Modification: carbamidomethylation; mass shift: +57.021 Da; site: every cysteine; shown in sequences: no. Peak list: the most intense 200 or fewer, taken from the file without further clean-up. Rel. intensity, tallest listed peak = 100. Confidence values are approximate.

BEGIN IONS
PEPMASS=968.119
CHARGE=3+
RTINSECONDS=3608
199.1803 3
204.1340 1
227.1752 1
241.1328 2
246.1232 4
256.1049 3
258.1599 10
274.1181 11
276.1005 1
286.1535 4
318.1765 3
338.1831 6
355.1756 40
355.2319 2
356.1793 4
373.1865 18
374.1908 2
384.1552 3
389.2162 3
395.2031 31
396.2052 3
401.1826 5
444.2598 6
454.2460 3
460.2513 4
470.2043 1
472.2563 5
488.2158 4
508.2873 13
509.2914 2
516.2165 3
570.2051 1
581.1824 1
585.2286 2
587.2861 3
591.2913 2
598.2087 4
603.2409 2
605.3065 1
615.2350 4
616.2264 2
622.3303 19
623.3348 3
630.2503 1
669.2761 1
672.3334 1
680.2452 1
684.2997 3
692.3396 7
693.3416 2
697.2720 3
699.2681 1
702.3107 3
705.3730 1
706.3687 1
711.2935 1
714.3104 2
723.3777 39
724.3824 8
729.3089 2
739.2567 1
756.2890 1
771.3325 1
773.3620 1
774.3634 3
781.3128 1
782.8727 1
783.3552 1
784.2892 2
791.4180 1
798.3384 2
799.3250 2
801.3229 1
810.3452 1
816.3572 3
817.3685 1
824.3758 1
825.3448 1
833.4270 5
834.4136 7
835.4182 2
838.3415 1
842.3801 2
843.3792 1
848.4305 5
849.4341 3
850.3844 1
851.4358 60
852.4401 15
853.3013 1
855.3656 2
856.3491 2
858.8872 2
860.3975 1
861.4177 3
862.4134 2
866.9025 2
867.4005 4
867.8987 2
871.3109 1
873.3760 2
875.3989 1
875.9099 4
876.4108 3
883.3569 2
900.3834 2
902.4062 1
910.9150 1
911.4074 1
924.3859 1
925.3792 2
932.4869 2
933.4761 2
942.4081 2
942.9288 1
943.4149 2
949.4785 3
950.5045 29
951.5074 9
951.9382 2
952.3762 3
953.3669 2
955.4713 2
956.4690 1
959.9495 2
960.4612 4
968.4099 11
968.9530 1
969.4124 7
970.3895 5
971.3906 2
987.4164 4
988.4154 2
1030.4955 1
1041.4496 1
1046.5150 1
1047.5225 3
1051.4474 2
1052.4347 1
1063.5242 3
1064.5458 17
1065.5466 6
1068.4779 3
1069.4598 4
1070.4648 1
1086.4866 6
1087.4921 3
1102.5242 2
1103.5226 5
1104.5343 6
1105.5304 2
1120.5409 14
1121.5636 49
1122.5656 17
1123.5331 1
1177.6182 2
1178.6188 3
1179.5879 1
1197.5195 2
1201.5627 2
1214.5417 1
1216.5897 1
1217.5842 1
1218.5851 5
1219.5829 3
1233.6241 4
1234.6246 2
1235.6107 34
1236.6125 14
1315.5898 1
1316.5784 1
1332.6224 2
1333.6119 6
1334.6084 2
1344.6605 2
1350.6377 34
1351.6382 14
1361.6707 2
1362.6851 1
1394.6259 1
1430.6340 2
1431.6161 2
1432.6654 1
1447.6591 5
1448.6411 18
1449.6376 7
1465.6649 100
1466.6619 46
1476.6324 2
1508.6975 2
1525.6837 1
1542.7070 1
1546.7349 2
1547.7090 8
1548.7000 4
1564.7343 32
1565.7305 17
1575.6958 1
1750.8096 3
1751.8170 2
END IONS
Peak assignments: 199.1803 a2, 204.1340 y2, 227.1752 b2, 318.1765 y3, 355.2319 b3, 389.2162 y4, 460.2513 y5, 591.2913 y6, 672.3334 y14-H2O++, 692.3396 y7, 693.3416 y7 isotope, 773.3620 b7, 842.3801 b8-H2O, 843.3792 b8-H2O isotope, 848.4305 y9, 849.4341 y9 isotope, 860.3975 b8, 949.4785 y10, 955.4713 b9-H2O, 956.4690 b9-H2O isotope, 1063.5242 y11, 1102.5242 y12-H2O, 1103.5226 y12-NH3, 1104.5343 y12-NH3 isotope, 1105.5304 y12-NH3 2nd isotope, 1120.5409 y12, 1214.5417 b12-NH3, 1216.5897 y13-NH3, 1217.5842 y13-NH3 isotope, 1233.6241 y13, 1234.6246 y13 isotope, 1344.6605 y14-NH3, 1361.6707 y14, 1362.6851 y14 isotope
Rank 1: IIQSDDTSLSGNYM[Oxidation]QIGNTGVTMAANGK
Assignment confidence: probable, 90%
Explained intensity: 8% | Backbone bonds with an ion: 16 of 27 | Species: Segatella baroniae | Neutral mass: 2901.335 Da
Apparently also in the isolation window: VSWVDDNGNVQTNLGYR, charge 2, m/z 968.96; its peaks: 338.1831 y2, 373.1865 b3, 395.2031 y3, 472.2563 b4, 508.2873 y4, 587.2861 b5, 622.3303 y5, 702.3107 b6, 723.3777 y6, 816.3572 b7, 851.4358 y7, 873.3760 b8, 950.5045 y8, 987.4164 b9, 1064.5458 y9, 1086.4866 b10, 1121.5636 y10, 1235.6107 y11, 1315.5898 b12, 1350.6377 y12, 1465.6649 y13, 1564.7343 y14, 1750.8096 y15

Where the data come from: The biological source of the sample is Segatella baroniae B14. The sample: strain: B14; material: cells; medium: M2-B. The proteins were cleaved with trypsin. Instrument and fragmentation method: Q Exactive HF, HCD.